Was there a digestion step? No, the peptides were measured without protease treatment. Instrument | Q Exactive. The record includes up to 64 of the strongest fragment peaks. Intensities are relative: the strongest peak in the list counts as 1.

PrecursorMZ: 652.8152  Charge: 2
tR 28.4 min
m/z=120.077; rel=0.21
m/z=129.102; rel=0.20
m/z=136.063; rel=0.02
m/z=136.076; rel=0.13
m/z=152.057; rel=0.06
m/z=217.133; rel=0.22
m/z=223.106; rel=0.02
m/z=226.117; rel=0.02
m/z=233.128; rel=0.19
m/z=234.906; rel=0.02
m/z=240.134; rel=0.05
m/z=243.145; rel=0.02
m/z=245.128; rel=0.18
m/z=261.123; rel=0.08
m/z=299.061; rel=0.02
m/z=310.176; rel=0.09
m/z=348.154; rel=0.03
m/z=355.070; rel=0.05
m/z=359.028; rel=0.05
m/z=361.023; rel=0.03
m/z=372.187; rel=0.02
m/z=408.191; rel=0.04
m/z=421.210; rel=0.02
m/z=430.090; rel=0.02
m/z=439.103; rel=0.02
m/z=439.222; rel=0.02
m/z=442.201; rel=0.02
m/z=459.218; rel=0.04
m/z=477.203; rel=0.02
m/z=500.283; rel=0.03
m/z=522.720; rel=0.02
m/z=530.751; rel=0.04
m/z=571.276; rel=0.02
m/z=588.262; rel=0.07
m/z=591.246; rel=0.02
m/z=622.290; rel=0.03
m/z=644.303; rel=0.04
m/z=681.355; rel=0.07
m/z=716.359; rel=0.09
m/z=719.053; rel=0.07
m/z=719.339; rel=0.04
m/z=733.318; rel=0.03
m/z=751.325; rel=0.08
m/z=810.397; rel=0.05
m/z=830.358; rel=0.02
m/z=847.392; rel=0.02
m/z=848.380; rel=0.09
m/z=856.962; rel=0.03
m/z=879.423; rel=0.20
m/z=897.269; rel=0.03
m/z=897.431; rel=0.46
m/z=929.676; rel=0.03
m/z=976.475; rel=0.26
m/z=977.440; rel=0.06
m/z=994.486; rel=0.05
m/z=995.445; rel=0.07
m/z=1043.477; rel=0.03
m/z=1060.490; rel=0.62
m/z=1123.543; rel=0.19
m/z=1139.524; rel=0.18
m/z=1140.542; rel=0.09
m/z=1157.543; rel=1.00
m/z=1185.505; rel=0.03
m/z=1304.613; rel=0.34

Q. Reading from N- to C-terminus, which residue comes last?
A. It is tyrosine (Y).

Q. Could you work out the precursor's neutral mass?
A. A neutral mass of 1303.616 Da follows from (m/z − 1.00728) × 2.

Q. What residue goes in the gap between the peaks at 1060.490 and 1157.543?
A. A residue mass of 97.053, that of proline (P), matches the observed gap of 97.053.

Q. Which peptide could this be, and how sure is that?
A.
* FPYSENKEKY	very strong, 99%

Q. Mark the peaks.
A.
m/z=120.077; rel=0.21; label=?
m/z=129.102; rel=0.20; label=?
m/z=136.063; rel=0.02; label=?
m/z=136.076; rel=0.13; label=imm(Y)
m/z=152.057; rel=0.06; label=?
m/z=217.133; rel=0.22; label=a2
m/z=223.106; rel=0.02; label=?
m/z=226.117; rel=0.02; label=?
m/z=233.128; rel=0.19; label=PY-28 internal
m/z=234.906; rel=0.02; label=?
m/z=240.134; rel=0.05; label=?
m/z=243.145; rel=0.02; label=NK internal
m/z=245.128; rel=0.18; label=b2
m/z=261.123; rel=0.08; label=PY internal
m/z=299.061; rel=0.02; label=?
m/z=310.176; rel=0.09; label=y2
m/z=348.154; rel=0.03; label=PYS internal
m/z=355.070; rel=0.05; label=?
m/z=359.028; rel=0.05; label=?
m/z=361.023; rel=0.03; label=?
m/z=372.187; rel=0.02; label=ENK internal
m/z=408.191; rel=0.04; label=b3
m/z=421.210; rel=0.02; label=y3-18
m/z=430.090; rel=0.02; label=?
m/z=439.103; rel=0.02; label=?
m/z=439.222; rel=0.02; label=y3
m/z=442.201; rel=0.02; label=?
m/z=459.218; rel=0.04; label=SENK internal
m/z=477.203; rel=0.02; label=?
m/z=500.283; rel=0.03; label=NKEK internal
m/z=522.720; rel=0.02; label=?
m/z=530.751; rel=0.04; label=y8^2+
m/z=571.276; rel=0.02; label=?
m/z=588.262; rel=0.07; label=?
m/z=591.246; rel=0.02; label=?
m/z=622.290; rel=0.03; label=?
m/z=644.303; rel=0.04; label=precursor-17^2+
m/z=681.355; rel=0.07; label=y5
m/z=716.359; rel=0.09; label=?
m/z=719.053; rel=0.07; label=?
m/z=719.339; rel=0.04; label=PYSENK internal
m/z=733.318; rel=0.03; label=?
m/z=751.325; rel=0.08; label=?
m/z=810.397; rel=0.05; label=y6
m/z=830.358; rel=0.02; label=?
m/z=847.392; rel=0.02; label=?
m/z=848.380; rel=0.09; label=?
m/z=856.962; rel=0.03; label=?
m/z=879.423; rel=0.20; label=y7-18
m/z=897.269; rel=0.03; label=?
m/z=897.431; rel=0.46; label=y7
m/z=929.676; rel=0.03; label=?
m/z=976.475; rel=0.26; label=?
m/z=977.440; rel=0.06; label=b8-18
m/z=994.486; rel=0.05; label=?
m/z=995.445; rel=0.07; label=b8
m/z=1043.477; rel=0.03; label=?
m/z=1060.490; rel=0.62; label=y8
m/z=1123.543; rel=0.19; label=b9
m/z=1139.524; rel=0.18; label=y9-18
m/z=1140.542; rel=0.09; label=?
m/z=1157.543; rel=1.00; label=y9
m/z=1185.505; rel=0.03; label=?
m/z=1304.613; rel=0.34; label=precursor